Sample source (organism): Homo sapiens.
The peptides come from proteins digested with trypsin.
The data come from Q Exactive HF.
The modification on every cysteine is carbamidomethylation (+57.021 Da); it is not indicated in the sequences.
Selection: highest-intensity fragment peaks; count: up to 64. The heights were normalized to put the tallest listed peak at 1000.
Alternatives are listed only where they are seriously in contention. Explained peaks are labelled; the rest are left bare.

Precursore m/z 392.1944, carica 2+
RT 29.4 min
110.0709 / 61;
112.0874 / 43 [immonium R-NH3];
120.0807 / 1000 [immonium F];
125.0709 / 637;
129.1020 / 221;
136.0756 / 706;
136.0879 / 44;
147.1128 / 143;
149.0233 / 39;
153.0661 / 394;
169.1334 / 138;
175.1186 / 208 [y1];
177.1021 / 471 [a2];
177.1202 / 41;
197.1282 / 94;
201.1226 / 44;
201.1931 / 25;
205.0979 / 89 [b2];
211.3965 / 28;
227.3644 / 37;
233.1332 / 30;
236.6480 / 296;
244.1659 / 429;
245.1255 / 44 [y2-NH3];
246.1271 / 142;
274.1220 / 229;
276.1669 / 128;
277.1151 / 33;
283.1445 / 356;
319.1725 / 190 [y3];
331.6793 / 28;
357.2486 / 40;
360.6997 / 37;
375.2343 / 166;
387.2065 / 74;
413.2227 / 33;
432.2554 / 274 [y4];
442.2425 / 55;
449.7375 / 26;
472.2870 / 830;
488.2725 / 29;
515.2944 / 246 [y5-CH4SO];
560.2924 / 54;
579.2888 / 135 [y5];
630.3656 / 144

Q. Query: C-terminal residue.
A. R, arginine.

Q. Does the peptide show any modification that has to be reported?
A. Yes. Present: oxidation on M3.

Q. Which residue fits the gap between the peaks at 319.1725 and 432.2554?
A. Observed difference: 113.0829. Matching residue: leucine or isoleucine (L/I). Residue mass: 113.0841.

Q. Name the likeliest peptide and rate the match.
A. GFM(ox)LGSR
Posterior probability: 0.95

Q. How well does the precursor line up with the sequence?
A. m/z (calc) = 392.1945; error = -0.3 ppm.

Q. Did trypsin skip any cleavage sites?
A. No, none.

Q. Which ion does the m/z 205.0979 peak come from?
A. The m/z 205.0979 peak is b2, meaning the first 2 residues (GF), charge 1+.